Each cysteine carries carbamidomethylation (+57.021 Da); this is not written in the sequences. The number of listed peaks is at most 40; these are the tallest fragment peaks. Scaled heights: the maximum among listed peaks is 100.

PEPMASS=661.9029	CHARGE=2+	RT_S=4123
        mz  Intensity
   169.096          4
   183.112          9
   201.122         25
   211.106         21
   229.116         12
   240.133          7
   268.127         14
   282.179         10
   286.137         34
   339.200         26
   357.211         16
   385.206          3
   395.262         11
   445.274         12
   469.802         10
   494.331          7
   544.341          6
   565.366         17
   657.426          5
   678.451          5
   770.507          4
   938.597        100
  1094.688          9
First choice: Q[+0.9840]VGVPALLVALNK
Certainty: 0.99
Other candidates: none in contention
Modified residues: deamidation on Q1 | Matched intensity: 87% | Bond coverage: 7 of 12 | Precursor neutral mass: 1321.791 Da | Stretches of unproven order: Q1-V2, P5-A6, A10-K13
Explained peaks:
y4: 445.274
y5: 544.341
y6: 657.426
y7: 770.507
y9: 938.597
y9++: 469.802
y11: 1094.688
b2: 229.116
b3: 286.137
b4: 385.206
y3-NH3: 357.211
b2-H2O: 211.106
b3-H2O: 268.127
a2: 201.122
internal PA: 169.096
internal PAL: 282.179
internal PALL: 395.262
internal PALLV: 494.331
internal PALLVA: 565.366

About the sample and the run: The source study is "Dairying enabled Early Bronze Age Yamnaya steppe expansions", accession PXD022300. Experimental condition: organism: Homo sapiens; material: dental calculus (ancient). Digest: trypsin. Analysis was carried out on Q Exactive HF.